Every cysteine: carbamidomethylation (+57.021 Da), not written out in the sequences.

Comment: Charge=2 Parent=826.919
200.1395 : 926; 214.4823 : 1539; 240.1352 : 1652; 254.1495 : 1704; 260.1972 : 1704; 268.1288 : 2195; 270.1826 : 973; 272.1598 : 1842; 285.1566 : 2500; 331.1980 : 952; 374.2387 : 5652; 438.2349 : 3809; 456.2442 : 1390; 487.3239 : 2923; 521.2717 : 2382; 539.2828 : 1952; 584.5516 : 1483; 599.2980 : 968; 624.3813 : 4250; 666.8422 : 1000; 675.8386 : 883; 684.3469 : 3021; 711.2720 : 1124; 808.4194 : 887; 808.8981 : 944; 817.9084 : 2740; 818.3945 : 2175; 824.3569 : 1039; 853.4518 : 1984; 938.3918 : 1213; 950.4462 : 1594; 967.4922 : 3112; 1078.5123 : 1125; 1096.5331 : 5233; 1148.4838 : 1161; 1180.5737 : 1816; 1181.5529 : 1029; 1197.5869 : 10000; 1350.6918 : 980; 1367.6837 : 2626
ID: EGVK(+42.01)TENNDHINLK
Assignment confidence: 99%
Modified residues: acetylation on K4
Formula: C69H113N21O26
Calculated monoisotopic mass: 1651.8166 Da
Precursor neutral mass: 1651.823 Da
Peaks accounted for: internal K(+42.01)T-18 254.15 | y2 260.20 | b3-18 268.13 | internal VK(+42.01) 270.18 | internal K(+42.01)T 272.16 | y3 374.24 | b4-18 438.23 | b4 456.24 | y4 487.32 | b5-18 539.28 | y10^2 599.30 | y5 624.38 | y11-17^2 675.84 | y11^2 684.35 | precursor-18^2 817.91 | precursor-17^2 818.39 | y7 853.45 | y8 967.49 | y9-18 1078.51 | y9 1096.53 | b10-18 1148.48 | y10 1197.59 | y11 1367.68

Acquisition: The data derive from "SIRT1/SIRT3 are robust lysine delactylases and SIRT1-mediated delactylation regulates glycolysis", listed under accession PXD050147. The sample was obtained from Homo sapiens. Experimental condition: strain: HepG2; material: cells; health: hepatoblastoma; genotype: wild type; extract: lysine acetylation peptide enrichment (pan anti-Kac). The peptides result from digestion with trypsin. Run on Q Exactive HF, fragmented with HCD.